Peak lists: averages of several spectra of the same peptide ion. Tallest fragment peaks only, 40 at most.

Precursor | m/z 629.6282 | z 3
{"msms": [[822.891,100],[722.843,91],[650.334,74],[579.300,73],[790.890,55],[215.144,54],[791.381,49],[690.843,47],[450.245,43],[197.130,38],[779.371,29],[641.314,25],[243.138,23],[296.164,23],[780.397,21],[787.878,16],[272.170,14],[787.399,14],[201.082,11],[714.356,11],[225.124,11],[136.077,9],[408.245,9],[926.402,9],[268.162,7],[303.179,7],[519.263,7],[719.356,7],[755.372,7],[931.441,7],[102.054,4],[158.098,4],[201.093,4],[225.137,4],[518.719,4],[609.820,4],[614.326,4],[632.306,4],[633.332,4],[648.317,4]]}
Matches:
* EIAEYRAQM(+15.99)EAEFQR, very high, 99%
Cleavages seen: 9 of 14
Stretches of unproven order: E1-I2, A3-E4, R6-Q8, Q14-R15
Peak labels: 102.054 = a1+, 136.077 = immonium Y, 158.098 = y1-NH3+, 201.093 = AE internal, 215.144 = a2+, 225.124 = b2-H2O+, 243.138 = b2+, 296.164 = b3-H2O+, 303.179 = y2+, 450.245 = y3+, 518.719 = y8-H2O++, 579.300 = y4+, 632.306 = y5-H2O+, 641.314 = y10++, 650.334 = y5+, 690.843 = y11-CH4SO++, 714.356 = y11-NH3++, 719.356 = b12++, 722.843 = y11++, 779.371 = y6+, 790.890 = y13-CH4SO++, 791.381 = y13-CH4SO++ M+1, 822.891 = y13++, 926.402 = y7+

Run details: Organism: Zea mays. Precursors were fragmented using CID.